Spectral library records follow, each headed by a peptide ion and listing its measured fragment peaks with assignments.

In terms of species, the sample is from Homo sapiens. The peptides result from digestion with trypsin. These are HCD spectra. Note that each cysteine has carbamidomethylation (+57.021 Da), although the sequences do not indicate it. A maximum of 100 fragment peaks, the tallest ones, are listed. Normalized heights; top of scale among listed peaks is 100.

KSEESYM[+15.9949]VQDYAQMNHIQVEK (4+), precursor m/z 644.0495
Ion at 117.102, int. 4
Ion at 129.103, int. 22 y1-H2O
Ion at 130.087, int. 7 y1-NH3
Ion at 136.076, int. 46 imm. Y
Ion at 147.113, int. 15 y1
Ion at 200.103, int. 5 int AQ
Ion at 217.082, int. 4 int SE
Ion at 219.116, int. 8
Ion at 227.066, int. 5
Ion at 228.135, int. 11 int VQ
Ion at 230.082, int. 4
Ion at 240.135, int. 5
Ion at 244.093, int. 12 int QD
Ion at 251.103, int. 14 int SY
Ion at 258.146, int. 14 y2-H2O
Ion at 260.197, int. 4
Ion at 276.156, int. 18 y2
Ion at 279.098, int. 11 int DY
Ion at 339.659, int. 4
Ion at 343.162, int. 7 int VQD
Ion at 346.127, int. 4 int SEE
Ion at 348.665, int. 5
Ion at 350.136, int. 5 int DYA
Ion at 353.657, int. 4 b6-H2O++
Ion at 361.244, int. 5
Ion at 362.136, int. 4
Ion at 362.661, int. 4 b6++
Ion at 363.168, int. 4 int YAQ
Ion at 367.235, int. 6
Ion at 375.224, int. 15 y3
Ion at 385.246, int. 5
Ion at 390.131, int. 9
Ion at 404.180, int. 5
Ion at 407.157, int. 5 int QDY
Ion at 427.173, int. 8 b7-H2O++
Ion at 436.180, int. 28 b7++
Ion at 439.716, int. 6
Ion at 461.166, int. 6
Ion at 474.221, int. 8 b4
Ion at 478.191, int. 6 int QDYA
Ion at 480.319, int. 8
Ion at 485.274, int. 4 y4-H2O
Ion at 486.259, int. 4 y4-NH3
Ion at 499.757, int. 5 y8++
Ion at 503.283, int. 18 y4
Ion at 529.252, int. 8
Ion at 543.242, int. 14 b5-H2O
Ion at 554.785, int. 7 y9-H2O++
Ion at 555.279, int. 14 y9-NH3++
Ion at 561.252, int. 28 b5
Ion at 563.785, int. 8 y9++
Ion at 564.294, int. 4
Ion at 589.230, int. 4
Ion at 590.794, int. 4 y10-NH3++
Ion at 599.308, int. 25 y10++
Ion at 606.267, int. 4
Ion at 616.369, int. 12 y5
Ion at 619.787, int. 4
Ion at 623.791, int. 6
Ion at 624.044, int. 5
Ion at 624.296, int. 11
Ion at 628.046, int. 4 precursor-CH4SO++++
Ion at 628.298, int. 11 precursor-CH4SO++++ M+1
Ion at 628.553, int. 5 precursor-CH4SO++++ M+2
Ion at 680.839, int. 23 y11++
Ion at 696.323, int. 5 a6
Ion at 706.307, int. 18 b6-H2O
Ion at 724.316, int. 100 b6
Ion at 729.840, int. 6 y12-NH3++
Ion at 738.353, int. 45 y12++
Ion at 753.432, int. 12 y6
Ion at 779.361, int. 4
Ion at 784.865, int. 3
Ion at 785.360, int. 6
Ion at 788.690, int. 4
Ion at 793.378, int. 13 y13-H2O++
Ion at 793.870, int. 42 y13-NH3++
Ion at 802.380, int. 26 y13++
Ion at 807.354, int. 18 b7-CH4SO
Ion at 834.400, int. 10
Ion at 851.916, int. 20 y14++
Ion at 852.416, int. 24 y14++ M+1
Ion at 853.352, int. 6
Ion at 855.355, int. 6
Ion at 867.470, int. 17 y7
Ion at 871.352, int. 46 b7
Ion at 906.424, int. 5 b8-CH4SO
Ion at 970.416, int. 13 b8
Ion at 973.419, int. 4
Ion at 998.509, int. 20 y8
Ion at 1084.459, int. 4
Ion at 1101.479, int. 6
Ion at 1109.539, int. 7 y9-NH3
Ion at 1126.568, int. 8 y9
Ion at 1197.607, int. 8 y10
Ion at 1200.548, int. 6
Ion at 1213.521, int. 4
Ion at 1329.590, int. 6
Ion at 1475.711, int. 4 y12
Ion at 1476.695, int. 3
Confidence: secure